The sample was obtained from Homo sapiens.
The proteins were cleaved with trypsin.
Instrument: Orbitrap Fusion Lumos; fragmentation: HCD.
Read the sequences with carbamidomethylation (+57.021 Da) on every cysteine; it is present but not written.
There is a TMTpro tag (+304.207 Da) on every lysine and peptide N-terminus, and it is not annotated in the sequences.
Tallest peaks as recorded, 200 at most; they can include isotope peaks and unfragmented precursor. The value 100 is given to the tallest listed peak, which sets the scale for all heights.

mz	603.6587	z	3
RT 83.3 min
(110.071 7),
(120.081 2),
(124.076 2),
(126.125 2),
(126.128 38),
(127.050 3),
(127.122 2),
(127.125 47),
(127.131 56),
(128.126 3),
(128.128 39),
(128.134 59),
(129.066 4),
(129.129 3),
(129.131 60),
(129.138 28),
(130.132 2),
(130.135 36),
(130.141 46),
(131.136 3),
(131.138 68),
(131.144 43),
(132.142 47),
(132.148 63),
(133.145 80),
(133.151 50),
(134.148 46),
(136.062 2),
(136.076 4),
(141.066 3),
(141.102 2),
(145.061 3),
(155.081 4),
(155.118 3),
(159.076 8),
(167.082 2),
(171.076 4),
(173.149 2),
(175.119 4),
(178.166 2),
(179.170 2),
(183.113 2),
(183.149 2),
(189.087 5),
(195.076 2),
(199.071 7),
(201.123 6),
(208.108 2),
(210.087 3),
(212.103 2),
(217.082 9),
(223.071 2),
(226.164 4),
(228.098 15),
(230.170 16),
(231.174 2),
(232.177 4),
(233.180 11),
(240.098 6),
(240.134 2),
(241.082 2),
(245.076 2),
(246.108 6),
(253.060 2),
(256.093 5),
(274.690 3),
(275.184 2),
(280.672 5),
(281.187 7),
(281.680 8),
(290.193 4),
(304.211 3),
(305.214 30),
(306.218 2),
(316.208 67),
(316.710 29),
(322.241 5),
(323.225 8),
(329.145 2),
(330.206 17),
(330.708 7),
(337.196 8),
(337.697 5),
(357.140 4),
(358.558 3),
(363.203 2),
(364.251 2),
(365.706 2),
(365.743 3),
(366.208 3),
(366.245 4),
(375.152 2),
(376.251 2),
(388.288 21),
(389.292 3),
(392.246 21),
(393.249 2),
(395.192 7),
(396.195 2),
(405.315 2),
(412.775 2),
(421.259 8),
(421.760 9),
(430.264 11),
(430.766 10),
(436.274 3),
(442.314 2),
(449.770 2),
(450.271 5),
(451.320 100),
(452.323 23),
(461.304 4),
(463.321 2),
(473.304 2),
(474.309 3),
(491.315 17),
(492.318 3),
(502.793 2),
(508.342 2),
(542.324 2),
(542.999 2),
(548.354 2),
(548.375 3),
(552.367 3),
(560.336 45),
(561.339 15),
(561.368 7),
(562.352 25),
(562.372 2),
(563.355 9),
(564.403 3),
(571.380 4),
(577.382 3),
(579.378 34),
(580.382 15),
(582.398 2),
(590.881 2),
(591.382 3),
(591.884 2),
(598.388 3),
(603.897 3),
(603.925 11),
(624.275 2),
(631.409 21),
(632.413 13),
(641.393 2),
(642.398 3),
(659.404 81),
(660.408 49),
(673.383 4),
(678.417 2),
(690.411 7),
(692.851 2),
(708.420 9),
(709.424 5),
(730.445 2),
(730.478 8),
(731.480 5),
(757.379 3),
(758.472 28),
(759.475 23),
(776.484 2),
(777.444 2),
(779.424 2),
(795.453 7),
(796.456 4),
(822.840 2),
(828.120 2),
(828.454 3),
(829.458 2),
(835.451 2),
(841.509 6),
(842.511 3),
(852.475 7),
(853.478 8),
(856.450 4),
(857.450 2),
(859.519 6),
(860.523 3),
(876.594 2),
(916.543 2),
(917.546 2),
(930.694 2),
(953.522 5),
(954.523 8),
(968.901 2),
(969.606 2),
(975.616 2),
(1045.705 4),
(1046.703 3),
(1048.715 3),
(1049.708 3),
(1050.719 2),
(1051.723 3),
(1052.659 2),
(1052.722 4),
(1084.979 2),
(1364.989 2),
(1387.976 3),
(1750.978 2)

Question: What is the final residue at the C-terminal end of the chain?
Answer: K (lysine).

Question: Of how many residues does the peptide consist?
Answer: Peptide length = 11 residues.

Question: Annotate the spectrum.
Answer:
reporter	126.13
reporter	126.13
internal GS-18	127.05
reporter	127.12
reporter	127.13
reporter	127.13
reporter	128.13
reporter	128.13
reporter	128.13
reporter	129.13
reporter	129.13
reporter	129.14
reporter	130.13
reporter	130.14
reporter	130.14
reporter	131.14
reporter	131.14
reporter	131.14
reporter	132.14
reporter	132.15
reporter	133.15
reporter	133.15
reporter	134.15
internal TG-18	141.07
internal GS	145.06
internal TG	159.08
internal VT-18	183.11
internal SE-28	189.09
internal SE-18	199.07
internal VT	201.12
internal SE	217.08
y1(2+)	226.16
internal TGS-18	228.10
internal TGS	246.11
y2-17(2+)	281.68
y2(2+)	290.19
whole tag	305.21
whole tag M+1	306.22
a1	364.25
internal TGSE	375.15
b1	392.25
b1 M+1	393.25
y1	451.32
y1 M+1	452.32
a2	463.32
b2-18	473.30
b2	491.32
b2 M+1	492.32
b3-98	560.34
b3-98 M+1	561.34
y2-18	561.37
y2-17	562.35
y2-18 M+1	562.37
y2-17 M+1	563.36
y2	579.38
y2 M+1	580.38
b4-98	659.40
b4-98 M+1	660.41
y3-18	690.41
y3	708.42
y3 M+1	709.42
b4	757.38
b5-98	758.47
b5-98 M+1	759.48
y4-18	777.44
y4	795.45
y4 M+1	796.46
a5	828.45
a5 M+1	829.46
y5-17	835.45
y5	852.48
b5	856.45
b5 M+1	857.45
b6-98	859.52
b6-98 M+1	860.52
b7-98	916.54
b7-98 M+1	917.55
y6	953.52

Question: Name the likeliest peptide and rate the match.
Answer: SVS[Phospho]VVTGSEQK
Probability correct: 0.99

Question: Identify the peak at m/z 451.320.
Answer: That's y1 at m/z 451.320, in other words the last residue (K), charge 1+.

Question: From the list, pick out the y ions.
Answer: y1, y2, y3, y4, y5 and y6.

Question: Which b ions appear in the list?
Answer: b1, b2, b4 and b5.

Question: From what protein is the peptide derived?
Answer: Centrosomal protein of 131 kDa (CEP131, Q9UPN4), residues 45 to 55.